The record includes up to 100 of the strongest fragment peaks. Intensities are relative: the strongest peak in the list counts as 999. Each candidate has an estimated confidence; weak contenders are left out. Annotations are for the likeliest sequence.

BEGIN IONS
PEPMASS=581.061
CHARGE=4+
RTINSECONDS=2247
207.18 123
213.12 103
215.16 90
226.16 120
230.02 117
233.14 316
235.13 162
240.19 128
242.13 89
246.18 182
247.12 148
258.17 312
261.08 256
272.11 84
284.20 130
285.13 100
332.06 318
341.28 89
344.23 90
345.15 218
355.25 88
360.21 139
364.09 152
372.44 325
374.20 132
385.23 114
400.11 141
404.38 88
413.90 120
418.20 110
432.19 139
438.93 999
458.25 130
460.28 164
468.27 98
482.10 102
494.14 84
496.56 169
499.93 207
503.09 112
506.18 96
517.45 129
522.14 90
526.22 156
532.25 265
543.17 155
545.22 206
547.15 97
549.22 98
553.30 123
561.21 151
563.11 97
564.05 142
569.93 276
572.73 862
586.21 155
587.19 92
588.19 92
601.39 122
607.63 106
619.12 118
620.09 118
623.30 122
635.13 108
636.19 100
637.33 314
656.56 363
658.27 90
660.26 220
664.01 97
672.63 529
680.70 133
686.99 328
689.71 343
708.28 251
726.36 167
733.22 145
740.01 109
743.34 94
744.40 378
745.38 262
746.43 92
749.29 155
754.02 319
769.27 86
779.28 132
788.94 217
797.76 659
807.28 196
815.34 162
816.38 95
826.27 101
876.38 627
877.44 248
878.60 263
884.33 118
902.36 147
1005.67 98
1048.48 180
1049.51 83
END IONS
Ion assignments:
mz,ion
246.18,y2+ +VK
345.15,y3+ +V
458.25,y4+ +I
586.21,y5+ +Q
744.40,y7+ +GT
815.34,y8+ +A
258.17,b2+ +KE
522.14,b4+ +TY
884.33,b7+ +NFT
672.63,b11++
754.02,b12++ +Y
816.38,y8+ 13C
Possible sequences:
* KETYNFTKPYAYAGTQIVVK	very strong
Modified residues: none
Chemical formula: C109H165N25O31
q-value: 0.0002
Protein: Probable amino-acid-binding protein YxeM (yxeM, P54952)
Organism: Bacillus subtilis
Residues whose order the peaks leave open: K1-E2, T3-Y4, N5-T7, K8-A11, G14-T15, V19-K20

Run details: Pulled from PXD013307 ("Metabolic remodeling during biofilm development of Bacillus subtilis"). The sample was prepared from Bacillus subtilis subsp. subtilis NCIB 3610 = ATCC 6051 = DSM 10. Sample details: strain: NCIB 3610; material: pellicle biofilm cells; time: 32 h. The protein sample was treated with trypsin for digestion. Fragmentation was done with HCD. Expect fragment mass errors of up to 0.5 m/z.